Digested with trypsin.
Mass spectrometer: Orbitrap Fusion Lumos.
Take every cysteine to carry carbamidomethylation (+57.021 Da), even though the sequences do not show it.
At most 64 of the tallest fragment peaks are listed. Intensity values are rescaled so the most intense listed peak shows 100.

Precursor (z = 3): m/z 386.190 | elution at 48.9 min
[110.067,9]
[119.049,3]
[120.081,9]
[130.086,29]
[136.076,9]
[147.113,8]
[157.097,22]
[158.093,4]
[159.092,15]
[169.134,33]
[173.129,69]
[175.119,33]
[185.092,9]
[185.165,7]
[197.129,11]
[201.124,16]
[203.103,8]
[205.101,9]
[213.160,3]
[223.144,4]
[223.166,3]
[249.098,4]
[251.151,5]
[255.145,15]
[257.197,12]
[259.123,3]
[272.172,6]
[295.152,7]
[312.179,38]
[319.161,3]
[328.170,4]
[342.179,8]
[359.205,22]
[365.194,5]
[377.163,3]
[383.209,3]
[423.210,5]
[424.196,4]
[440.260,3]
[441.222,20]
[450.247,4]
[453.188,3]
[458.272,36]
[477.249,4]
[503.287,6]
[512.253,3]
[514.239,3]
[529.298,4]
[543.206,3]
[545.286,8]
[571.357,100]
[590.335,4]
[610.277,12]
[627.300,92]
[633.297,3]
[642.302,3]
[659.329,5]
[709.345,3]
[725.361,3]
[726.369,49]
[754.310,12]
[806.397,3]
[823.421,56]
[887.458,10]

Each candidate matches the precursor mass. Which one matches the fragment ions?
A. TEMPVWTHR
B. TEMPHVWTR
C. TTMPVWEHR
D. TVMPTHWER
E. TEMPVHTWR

Pick C, TTMPVWEHR. In terms of matched b and y ions, the counts are 2 for A, 1 for B, 7 for C, 3 for D and 1 for E.

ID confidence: 99%
Ions assigned: 158.093 -> y1-NH3; 159.092 -> imm. W; 175.119 -> y1; 185.092 -> b2-H2O; 203.103 -> b2; 295.152 -> y2-NH3; 312.179 -> y2; 328.170 -> internal MPV; 383.209 -> internal PVW; 423.210 -> y3-H2O; 424.196 -> y3-NH3; 441.222 -> y3; 453.188 -> internal WEH; 512.253 -> b5-H2O; 610.277 -> y4-NH3; 627.300 -> y4; 709.345 -> y5-NH3; 726.369 -> y5; 806.397 -> y6-NH3; 823.421 -> y6